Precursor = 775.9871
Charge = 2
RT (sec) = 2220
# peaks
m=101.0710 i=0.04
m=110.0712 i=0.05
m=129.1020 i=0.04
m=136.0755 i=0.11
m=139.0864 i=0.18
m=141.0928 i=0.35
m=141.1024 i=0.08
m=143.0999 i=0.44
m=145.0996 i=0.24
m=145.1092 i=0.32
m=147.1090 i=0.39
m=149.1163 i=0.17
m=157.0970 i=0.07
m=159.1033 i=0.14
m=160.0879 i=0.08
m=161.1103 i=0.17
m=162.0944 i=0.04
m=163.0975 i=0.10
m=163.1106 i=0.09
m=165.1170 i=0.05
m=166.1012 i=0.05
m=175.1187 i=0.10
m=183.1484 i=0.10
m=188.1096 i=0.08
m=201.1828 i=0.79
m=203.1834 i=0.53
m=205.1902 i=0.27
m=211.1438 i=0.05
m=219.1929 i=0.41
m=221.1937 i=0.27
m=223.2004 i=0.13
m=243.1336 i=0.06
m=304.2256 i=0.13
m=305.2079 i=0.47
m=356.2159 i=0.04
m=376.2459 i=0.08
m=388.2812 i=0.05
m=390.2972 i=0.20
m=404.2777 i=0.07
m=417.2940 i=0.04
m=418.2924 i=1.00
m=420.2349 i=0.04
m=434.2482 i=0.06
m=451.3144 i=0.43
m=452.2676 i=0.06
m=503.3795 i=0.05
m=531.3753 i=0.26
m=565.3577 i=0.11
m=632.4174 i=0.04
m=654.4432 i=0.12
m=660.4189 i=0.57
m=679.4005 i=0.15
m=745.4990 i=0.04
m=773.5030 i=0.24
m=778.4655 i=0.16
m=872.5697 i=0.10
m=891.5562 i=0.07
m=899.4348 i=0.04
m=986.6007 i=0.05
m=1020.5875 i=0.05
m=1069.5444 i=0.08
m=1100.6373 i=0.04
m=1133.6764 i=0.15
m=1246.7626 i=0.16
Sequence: [iTRAQ8plex]-IIEITPEK[iTRAQ8plex] (90%)
Precursor mass error: +3.6 ppm
Intensity explained: 30%
Backbone bonds with an ion: 5 of 7
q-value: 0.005
Neutral mass: 1549.960 Da
Order not shown by the fragments: T5-E7
Annotation: 418.2924 (b1), 660.4189 (b3), 451.3144 (y1), 531.3753 (b2), 773.5030 (b4), 390.2972 (a1), 778.4655 (y4), 1133.6764 (y7), 891.5562 (y5), 503.3795 (a2), 1020.5875 (y6), 632.4174 (a3), 1100.6373 (b7), 356.2159 (internal IEI)

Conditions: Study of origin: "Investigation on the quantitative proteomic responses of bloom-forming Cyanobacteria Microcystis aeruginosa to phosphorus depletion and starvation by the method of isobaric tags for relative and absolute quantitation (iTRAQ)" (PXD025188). The biological material was derived from Microcystis aeruginosa. Conditions of this sample: strain: FACHB-905; material: cells; medium: BG-11 with varied phosphorus; time: 7 days; mixed conditions: phosphorus 5.4 mg/L (2 replicates), 0.054 mg/L (3 replicates), 0 mg/L (3 replicates); fraction: SCX fraction 7. Protein cleavage by trypsin. Spectra were recorded on Q Exactive HF using HCD fragmentation.